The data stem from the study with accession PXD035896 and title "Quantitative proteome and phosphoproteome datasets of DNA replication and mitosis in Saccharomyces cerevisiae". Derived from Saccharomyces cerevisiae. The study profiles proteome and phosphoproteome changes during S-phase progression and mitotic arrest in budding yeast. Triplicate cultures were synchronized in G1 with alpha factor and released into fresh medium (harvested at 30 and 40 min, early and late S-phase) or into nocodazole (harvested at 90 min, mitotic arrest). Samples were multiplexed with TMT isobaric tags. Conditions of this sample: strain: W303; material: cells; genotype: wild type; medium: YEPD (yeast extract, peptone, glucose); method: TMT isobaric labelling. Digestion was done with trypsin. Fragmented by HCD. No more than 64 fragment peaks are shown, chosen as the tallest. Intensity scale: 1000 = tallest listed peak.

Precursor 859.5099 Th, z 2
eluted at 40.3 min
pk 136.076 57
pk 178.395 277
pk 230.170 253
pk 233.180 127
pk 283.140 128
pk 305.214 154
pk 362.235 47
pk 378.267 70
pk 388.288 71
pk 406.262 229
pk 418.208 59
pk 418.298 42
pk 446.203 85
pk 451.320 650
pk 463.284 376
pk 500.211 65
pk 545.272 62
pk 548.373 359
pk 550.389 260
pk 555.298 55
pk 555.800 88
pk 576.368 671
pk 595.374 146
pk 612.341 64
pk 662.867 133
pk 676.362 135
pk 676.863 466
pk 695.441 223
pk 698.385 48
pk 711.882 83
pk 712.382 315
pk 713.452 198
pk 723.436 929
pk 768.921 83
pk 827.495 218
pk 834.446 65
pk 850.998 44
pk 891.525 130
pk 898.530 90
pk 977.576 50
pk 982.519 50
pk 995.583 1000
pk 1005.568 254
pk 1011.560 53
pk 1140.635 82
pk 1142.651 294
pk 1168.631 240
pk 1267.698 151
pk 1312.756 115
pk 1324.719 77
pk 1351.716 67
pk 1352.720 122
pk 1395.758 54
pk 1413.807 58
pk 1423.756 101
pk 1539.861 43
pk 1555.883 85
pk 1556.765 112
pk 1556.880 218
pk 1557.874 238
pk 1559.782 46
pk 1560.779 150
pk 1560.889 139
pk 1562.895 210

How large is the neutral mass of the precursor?
Taking the proton mass 1.00728 off the m/z and then multiplying by 2 gives 1717.005 Da.

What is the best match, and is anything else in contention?
1. [+304.2071]-TGIFPANYVK[+304.2071], probability 0.99

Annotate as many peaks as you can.
136.08 (immonium Y); 283.14 (internal-PAN); 305.21 (whole tag); 378.27 (a1); 406.26 (b1); 446.20 (internal-PANY); 451.32 (y1); 463.28 (b2); 545.27 (internal-PANYV); 548.37 (a3); 550.39 (y2); 576.37 (b3); 695.44 (y3-H2O); 713.45 (y3); 723.44 (b4); 827.50 (y4); 851.00 (p-NH3(2+)); 891.53 (b6); 898.53 (y5); 977.58 (a7); 995.58 (y6); 1005.57 (b7); 1140.64 (a8); 1142.65 (y7); 1168.63 (b8); 1267.70 (b9); 1312.76 (y9)